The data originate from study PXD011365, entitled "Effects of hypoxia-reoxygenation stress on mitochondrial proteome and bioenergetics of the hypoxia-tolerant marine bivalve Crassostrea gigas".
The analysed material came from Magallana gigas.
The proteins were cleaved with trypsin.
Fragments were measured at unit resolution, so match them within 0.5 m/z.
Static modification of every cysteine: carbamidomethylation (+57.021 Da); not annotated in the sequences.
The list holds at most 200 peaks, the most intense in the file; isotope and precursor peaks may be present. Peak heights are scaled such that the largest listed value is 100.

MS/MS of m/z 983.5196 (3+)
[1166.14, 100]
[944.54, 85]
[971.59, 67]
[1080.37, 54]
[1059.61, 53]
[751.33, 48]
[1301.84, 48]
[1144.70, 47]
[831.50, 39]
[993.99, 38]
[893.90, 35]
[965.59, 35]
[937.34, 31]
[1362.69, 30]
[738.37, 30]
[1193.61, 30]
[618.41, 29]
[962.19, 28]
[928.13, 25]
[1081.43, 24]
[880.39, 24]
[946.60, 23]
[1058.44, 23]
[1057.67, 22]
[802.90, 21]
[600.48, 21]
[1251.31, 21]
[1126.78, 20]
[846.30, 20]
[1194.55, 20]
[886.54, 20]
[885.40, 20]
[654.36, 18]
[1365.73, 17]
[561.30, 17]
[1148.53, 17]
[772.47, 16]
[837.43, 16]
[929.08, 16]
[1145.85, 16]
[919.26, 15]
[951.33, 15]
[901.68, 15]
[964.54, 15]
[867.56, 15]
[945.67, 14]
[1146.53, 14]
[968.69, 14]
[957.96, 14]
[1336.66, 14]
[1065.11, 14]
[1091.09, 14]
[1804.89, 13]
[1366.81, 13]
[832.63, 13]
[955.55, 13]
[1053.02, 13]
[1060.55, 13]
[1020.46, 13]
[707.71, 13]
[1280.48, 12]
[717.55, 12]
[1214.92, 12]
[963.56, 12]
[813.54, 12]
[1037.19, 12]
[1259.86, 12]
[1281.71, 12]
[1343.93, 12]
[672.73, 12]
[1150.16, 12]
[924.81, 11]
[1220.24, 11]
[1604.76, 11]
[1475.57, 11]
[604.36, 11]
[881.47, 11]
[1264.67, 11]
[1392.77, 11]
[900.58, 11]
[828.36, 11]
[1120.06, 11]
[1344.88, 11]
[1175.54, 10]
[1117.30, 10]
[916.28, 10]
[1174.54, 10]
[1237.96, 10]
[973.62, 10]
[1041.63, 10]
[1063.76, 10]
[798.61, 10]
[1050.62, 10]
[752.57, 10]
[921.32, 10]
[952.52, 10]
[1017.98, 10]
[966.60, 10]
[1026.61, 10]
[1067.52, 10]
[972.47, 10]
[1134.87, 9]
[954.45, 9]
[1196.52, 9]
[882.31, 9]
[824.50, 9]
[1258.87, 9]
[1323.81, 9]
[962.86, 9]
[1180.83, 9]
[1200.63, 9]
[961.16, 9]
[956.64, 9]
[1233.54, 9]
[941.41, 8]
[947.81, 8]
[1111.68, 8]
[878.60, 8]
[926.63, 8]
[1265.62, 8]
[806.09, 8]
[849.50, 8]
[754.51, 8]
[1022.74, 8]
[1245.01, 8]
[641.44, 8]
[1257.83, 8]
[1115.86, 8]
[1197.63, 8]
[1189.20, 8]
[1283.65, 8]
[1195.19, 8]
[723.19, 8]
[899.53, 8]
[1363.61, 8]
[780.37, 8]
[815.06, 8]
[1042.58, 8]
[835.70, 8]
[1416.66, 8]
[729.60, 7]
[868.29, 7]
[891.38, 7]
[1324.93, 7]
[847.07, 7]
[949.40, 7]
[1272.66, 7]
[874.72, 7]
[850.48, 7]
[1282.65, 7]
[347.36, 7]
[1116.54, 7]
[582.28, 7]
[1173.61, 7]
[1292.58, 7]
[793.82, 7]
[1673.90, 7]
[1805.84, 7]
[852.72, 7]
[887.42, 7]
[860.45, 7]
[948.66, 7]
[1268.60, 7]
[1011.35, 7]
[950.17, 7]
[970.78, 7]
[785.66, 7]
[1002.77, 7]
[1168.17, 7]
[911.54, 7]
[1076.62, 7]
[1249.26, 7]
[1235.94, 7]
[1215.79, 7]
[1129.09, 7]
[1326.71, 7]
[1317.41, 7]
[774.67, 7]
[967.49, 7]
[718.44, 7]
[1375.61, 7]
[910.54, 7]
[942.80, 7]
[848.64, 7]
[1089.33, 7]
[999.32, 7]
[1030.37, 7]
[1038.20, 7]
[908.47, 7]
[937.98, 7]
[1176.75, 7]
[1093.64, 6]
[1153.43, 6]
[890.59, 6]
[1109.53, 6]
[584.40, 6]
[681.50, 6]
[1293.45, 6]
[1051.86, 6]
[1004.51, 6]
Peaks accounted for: 347.36 -> y3 | 561.30 -> y5 | 618.41 -> y6 | 717.55 -> y7 | 831.50 -> y8 | 944.54 -> y9 | 1057.67 -> y10 | 1144.70 -> y11 | 1257.83 -> y12 | 654.36 -> b7 | 1146.53 -> b11 | 1233.54 -> b12 | 1362.69 -> b13 | 738.37 -> b14(2+) | 1604.76 -> b15 | 802.90 -> b15(2+) | 846.30 -> b16(2+) | 1804.89 -> b17 | 946.60 -> b18(2+) | 1059.61 -> b20(2+) | 1116.54 -> b21(2+) | 1166.14 -> b22(2+) | 1251.31 -> b24(2+) | 1301.84 -> b25(2+) | 893.90 -> b17-H2O(2+) | 937.34 -> b18-H2O(2+) | 993.99 -> b19-H2O(2+) | 718.44 -> y7 M+1 | 832.63 -> y8 M+1 | 945.67 -> y9 M+1 | 1145.85 -> y11 M+1 | 1363.61 -> b13 M+1 | 1805.84 -> b17 M+1
Putative peptide: APSIDGLSEEFSELESLSLINVGLTSLK - 90%
Modified residues: none | Formula: C130H214N30O47 | Theoretical neutral mass: 2947.5278 Da | Mass error: +3.1 ppm | Cleavages seen: 16 of 27 | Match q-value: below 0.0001 | Stretches of unproven order: A1-L7, S8-F11, S26-K28